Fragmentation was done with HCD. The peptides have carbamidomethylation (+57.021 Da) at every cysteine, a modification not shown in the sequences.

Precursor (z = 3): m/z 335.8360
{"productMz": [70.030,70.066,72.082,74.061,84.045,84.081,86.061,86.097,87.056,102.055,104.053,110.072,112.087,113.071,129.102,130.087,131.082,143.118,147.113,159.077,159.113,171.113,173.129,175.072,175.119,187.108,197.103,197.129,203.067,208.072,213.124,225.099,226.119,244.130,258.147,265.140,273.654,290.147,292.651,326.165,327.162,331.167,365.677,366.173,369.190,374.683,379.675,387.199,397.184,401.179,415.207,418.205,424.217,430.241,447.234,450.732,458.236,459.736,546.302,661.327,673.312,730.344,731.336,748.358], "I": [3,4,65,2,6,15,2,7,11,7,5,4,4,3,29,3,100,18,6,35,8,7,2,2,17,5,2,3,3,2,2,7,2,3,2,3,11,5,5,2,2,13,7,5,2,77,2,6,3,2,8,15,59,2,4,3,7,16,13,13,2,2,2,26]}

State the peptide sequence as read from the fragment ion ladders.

The precursor ion at m/z 335.8360 carries charge 3+, so its neutral mass is 1004.486 Da.

y ladder from the C-terminus, baseline water + proton = 19.018:
y1 175.119: +156.101 = R
y2 290.147: +115.028 = D
y3 418.205: +128.058 = Q
y4 546.302: +128.097 = K
y5 661.327: +115.025 = D
y6 748.358: +87.031 = S
What remains between the final y ion and the whole peptide (MH+)? 257.14 = possibly A + W, or E + K, or R + T (order not shown)

b-ion series, N-terminus onward, starting at 1.007 (a proton):
b2 159.077: +158.070 = possibly A + S, or G + T (order not shown)
b3 258.147: +99.070 = V

From these steps alone: [158.070 Da]VSDKQDR.

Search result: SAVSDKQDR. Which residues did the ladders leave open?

SA weighs 158.069, for the gap of 158.070.
The whole peptide comes to 1004.489 Da, against 1004.486 measured.

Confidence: 90%
Assigned peaks: 131.082 is a2, 374.683 is y6^2, 72.082 is immonium V, 424.217 is y7^2, 159.077 is b2, 748.358 is y6, 143.118 is AV-CO internal, 175.119 is y1, 459.736 is y8^2, 418.205 is y3, 84.081 is immonium K-NH3, 661.327 is y5, 331.167 is y5^2, 546.302 is y4, 273.654 is y4^2, 415.207 is y7-H2O^2, 159.113 is VS-CO internal, 365.677 is y6-H2O^2, 171.113 is AV internal, 84.045 is immonium Q-NH3, 366.173 is y6-NH3^2, 187.108 is VS internal, 290.147 is y2, 112.087 is immonium R-NH3, 265.140 is y4-NH3^2, 450.732 is y8-H2O^2, 203.067 is SD internal, 244.130 is DK internal, 731.336 is y6-NH3, 730.344 is y6-H2O, 401.179 is y3-NH3, 258.147 is b3, 175.072 is SD-CO internal